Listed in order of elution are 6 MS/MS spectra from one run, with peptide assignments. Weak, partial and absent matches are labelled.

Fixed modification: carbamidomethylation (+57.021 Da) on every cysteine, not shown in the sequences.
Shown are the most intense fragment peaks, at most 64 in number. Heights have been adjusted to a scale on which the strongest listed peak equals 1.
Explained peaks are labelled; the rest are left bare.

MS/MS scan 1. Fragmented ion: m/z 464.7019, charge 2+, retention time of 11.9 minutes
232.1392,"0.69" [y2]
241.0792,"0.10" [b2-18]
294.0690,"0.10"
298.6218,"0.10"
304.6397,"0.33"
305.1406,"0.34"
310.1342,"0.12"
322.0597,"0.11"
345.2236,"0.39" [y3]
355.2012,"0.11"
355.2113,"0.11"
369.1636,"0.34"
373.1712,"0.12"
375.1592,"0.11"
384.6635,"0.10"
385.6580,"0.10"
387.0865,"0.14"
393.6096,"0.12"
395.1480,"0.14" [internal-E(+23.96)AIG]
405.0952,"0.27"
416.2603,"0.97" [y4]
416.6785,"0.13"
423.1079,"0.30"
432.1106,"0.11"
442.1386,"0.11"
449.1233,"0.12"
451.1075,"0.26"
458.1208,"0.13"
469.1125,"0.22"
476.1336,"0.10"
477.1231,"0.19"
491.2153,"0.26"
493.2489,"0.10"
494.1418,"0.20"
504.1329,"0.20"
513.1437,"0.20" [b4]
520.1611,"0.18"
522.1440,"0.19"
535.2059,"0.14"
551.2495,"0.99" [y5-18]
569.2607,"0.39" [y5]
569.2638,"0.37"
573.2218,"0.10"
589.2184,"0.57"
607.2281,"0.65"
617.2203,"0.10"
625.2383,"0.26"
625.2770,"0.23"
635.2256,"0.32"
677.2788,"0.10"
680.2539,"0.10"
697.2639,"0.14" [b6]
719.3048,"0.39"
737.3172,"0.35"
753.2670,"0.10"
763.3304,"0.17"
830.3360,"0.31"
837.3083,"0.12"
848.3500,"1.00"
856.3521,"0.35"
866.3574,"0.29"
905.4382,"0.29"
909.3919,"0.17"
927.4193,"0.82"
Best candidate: EETEAIGR plus an aluminium ion in place of three protons (+23.958 Da), site not determined
Estimated probability: 90%
Source protein: TonB-dependent outer membrane receptor ChvT (chvT, A0A0H3CCA6)
Position in protein: 661-668

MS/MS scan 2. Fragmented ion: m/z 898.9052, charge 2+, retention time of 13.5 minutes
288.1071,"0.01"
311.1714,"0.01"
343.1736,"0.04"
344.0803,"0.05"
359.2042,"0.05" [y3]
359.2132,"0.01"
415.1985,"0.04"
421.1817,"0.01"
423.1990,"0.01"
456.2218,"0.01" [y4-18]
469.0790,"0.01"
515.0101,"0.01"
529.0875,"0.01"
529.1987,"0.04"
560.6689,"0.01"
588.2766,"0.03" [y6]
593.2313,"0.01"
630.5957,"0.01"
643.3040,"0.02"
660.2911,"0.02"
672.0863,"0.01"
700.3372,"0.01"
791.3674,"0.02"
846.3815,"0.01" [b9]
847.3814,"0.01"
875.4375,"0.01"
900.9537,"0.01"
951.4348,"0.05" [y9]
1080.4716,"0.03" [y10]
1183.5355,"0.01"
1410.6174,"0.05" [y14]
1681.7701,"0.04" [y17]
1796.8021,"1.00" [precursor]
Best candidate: DTAVGATTEPEHGGDPSR
Estimated probability: 90%
Monoisotopic mass: 1795.7973 Da
Precursor mass error: -0.8 ppm
Source protein: Ubiquinol-cytochrome c reductase iron-sulfur subunit (CCNA_00505, A0A0H3C5K1)
Position in protein: 3-20

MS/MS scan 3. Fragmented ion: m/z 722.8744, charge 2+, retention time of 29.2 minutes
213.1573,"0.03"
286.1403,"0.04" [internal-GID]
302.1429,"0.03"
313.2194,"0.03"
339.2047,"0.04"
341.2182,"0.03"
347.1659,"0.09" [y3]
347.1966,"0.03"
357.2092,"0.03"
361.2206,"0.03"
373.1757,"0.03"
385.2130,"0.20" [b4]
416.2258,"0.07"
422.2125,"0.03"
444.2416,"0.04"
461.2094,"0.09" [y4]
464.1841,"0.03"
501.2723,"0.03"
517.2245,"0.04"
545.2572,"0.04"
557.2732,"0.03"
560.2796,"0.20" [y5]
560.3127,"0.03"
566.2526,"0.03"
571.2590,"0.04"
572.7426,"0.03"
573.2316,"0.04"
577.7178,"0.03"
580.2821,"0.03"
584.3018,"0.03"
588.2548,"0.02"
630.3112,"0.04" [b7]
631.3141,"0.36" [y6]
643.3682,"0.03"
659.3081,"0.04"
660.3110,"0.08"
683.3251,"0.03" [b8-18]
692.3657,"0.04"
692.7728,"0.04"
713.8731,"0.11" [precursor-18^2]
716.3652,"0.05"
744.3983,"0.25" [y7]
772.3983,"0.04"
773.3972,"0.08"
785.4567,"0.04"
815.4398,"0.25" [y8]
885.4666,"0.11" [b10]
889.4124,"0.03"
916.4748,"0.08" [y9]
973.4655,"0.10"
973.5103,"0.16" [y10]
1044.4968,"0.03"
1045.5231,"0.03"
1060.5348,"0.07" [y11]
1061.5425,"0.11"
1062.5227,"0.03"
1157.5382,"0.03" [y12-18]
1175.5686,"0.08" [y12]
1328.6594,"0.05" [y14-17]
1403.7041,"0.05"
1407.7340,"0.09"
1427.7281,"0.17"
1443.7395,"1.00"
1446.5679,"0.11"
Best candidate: VGIDSGTALAVNN(+0.98)GR
Estimated probability: 95%
Monoisotopic mass: 1443.7318 Da
Precursor mass error: +1.7 ppm
Source protein: Two-component response regulator (CCNA_02783, A0A0H3CD37)
Position in protein: 154-168

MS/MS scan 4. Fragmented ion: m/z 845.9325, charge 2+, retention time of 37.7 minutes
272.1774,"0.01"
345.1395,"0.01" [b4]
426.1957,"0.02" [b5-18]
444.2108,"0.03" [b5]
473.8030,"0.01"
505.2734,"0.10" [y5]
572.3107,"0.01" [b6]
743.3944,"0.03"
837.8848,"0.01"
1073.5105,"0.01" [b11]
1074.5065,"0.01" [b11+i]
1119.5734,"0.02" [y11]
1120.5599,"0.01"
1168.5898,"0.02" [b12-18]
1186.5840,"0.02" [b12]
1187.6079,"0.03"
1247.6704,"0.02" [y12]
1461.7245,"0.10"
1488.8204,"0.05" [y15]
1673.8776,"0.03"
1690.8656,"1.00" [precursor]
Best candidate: SDAAVKGEEVSIPGFGK
Estimated probability: 90%
Monoisotopic mass: 1689.8574 Da
Precursor mass error: -4.1 ppm
Source protein: DNA-binding protein HU (CCNA_02416, A0A0H3CAE3)
Position in protein: 34-50

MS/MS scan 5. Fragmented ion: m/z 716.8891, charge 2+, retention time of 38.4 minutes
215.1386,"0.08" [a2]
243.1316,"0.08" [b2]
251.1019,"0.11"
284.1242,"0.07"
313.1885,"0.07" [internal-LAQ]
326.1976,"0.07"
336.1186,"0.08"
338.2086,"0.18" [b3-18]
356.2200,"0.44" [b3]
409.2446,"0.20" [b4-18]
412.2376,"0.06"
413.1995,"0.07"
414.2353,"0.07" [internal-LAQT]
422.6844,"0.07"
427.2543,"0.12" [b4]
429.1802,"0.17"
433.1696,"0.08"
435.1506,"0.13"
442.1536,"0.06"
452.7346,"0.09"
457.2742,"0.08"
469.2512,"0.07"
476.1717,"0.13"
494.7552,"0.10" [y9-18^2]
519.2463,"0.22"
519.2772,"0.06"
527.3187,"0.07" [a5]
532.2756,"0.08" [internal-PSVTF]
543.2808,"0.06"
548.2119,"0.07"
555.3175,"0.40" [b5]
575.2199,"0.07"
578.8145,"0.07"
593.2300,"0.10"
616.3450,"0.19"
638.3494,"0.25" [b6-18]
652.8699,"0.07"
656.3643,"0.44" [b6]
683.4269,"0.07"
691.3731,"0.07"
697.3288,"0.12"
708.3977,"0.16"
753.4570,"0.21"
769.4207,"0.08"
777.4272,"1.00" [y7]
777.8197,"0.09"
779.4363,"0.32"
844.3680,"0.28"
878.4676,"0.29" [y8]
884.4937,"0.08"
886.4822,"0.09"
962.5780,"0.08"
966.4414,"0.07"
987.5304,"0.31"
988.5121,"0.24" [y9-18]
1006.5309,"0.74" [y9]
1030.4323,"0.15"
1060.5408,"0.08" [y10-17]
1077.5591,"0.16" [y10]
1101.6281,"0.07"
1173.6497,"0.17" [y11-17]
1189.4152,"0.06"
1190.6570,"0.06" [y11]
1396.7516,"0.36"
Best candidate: ELLAQTPSVTFAR
Estimated probability: 80%

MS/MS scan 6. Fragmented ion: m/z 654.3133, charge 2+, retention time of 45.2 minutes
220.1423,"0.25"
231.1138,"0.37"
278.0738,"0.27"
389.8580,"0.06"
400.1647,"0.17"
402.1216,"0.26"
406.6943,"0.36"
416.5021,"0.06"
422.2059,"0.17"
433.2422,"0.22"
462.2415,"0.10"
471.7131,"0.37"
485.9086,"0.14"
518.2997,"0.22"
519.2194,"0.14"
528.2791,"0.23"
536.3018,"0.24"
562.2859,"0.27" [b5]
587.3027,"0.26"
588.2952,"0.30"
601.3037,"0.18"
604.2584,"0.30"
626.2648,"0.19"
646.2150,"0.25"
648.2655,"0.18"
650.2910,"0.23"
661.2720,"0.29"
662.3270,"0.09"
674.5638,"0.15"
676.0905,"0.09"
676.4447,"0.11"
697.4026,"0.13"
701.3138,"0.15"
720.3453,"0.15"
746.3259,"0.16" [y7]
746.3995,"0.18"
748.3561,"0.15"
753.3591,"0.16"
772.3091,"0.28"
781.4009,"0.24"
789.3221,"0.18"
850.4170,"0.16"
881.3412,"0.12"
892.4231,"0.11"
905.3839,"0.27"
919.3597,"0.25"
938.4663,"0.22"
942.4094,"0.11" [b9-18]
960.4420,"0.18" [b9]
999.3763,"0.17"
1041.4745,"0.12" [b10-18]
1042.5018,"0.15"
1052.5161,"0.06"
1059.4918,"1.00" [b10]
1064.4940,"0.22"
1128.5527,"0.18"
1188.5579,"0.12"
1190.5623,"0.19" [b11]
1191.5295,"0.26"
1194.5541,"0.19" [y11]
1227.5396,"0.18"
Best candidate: LFAETPDEGVMV
Estimated probability: 50%

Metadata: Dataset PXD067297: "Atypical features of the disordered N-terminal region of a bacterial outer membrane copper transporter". Source organism: Caulobacter vibrioides NA1000. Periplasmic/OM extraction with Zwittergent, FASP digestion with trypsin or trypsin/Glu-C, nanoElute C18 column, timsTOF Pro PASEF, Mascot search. Enzyme: trypsin. Tandem mass spectra were obtained on timsTOF Pro.